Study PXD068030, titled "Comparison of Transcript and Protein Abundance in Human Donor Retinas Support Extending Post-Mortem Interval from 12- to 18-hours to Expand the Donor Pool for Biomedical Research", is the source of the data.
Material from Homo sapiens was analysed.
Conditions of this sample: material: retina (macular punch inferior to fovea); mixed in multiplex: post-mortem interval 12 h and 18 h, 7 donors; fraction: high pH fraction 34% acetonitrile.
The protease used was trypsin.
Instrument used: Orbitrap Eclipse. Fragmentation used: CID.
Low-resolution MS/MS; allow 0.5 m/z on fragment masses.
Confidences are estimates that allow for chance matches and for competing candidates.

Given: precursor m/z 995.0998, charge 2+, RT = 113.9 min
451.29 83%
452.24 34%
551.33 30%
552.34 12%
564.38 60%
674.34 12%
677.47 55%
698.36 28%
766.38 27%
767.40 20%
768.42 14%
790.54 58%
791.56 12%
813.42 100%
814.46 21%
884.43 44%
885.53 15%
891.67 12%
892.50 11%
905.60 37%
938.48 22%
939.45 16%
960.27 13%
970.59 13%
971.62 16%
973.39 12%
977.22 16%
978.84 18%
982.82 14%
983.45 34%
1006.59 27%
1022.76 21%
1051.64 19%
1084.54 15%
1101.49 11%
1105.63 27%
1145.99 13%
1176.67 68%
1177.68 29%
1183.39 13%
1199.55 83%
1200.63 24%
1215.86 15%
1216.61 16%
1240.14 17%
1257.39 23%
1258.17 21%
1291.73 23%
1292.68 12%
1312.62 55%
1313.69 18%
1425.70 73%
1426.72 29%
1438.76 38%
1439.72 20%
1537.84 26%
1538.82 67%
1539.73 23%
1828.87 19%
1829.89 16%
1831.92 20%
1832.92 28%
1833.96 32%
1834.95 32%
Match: (tmtpro)-FVFDAVTDIIIK(tmtpro) - confident, 99%
Modifications: a TMTpro tag on the N-terminus and a TMTpro tag on K12
Error: +0.4 ppm
Share of listed intensity explained: 68%
Cleavages seen: 11 of 11
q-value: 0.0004
Precursor neutral mass: 1988.185 Da
Peak identities: {"y1": 451.29, "b2": 551.33, "b2 M+1": 552.34, "y2": 564.38, "y3": 677.47, "b3": 698.36, "y4": 790.54, "y4 M+1": 791.56, "b4": 813.42, "b4 M+1": 814.46, "b5": 884.43, "b5 M+1": 885.53, "y5": 905.60, "b6": 983.45, "y6": 1006.59, "b7": 1084.54, "y7": 1105.63, "y8": 1176.67, "y8 M+1": 1177.68, "b8": 1199.55, "b8 M+1": 1200.63, "y9": 1291.73, "y9 M+1": 1292.68, "b9": 1312.62, "b9 M+1": 1313.69, "b10": 1425.70, "b10 M+1": 1426.72, "y10": 1438.76, "y10 M+1": 1439.72, "y11": 1537.84, "b11": 1538.82, "b11 M+1": 1539.73}